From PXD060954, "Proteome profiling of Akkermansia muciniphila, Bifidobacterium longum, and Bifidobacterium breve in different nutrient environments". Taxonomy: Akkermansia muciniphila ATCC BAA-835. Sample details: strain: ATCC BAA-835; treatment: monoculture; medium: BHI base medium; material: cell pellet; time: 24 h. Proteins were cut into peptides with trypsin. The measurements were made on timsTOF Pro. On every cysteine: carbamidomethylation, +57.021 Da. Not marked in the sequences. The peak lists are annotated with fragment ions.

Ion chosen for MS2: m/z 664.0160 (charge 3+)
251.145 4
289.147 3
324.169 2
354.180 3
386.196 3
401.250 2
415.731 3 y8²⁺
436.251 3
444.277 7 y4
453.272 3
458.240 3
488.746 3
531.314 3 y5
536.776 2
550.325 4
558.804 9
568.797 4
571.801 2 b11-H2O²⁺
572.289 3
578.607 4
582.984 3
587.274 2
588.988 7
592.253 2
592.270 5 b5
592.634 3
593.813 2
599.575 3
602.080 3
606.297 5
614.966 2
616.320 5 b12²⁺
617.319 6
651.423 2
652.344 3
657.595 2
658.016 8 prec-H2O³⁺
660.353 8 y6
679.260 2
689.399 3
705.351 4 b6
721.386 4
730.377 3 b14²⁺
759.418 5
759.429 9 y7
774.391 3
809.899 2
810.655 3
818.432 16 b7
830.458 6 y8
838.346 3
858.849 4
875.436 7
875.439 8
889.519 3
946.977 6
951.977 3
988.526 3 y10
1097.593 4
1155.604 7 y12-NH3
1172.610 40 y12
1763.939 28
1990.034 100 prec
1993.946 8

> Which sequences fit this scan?
EHLPDLLPSSAAVESPSLK, fairly high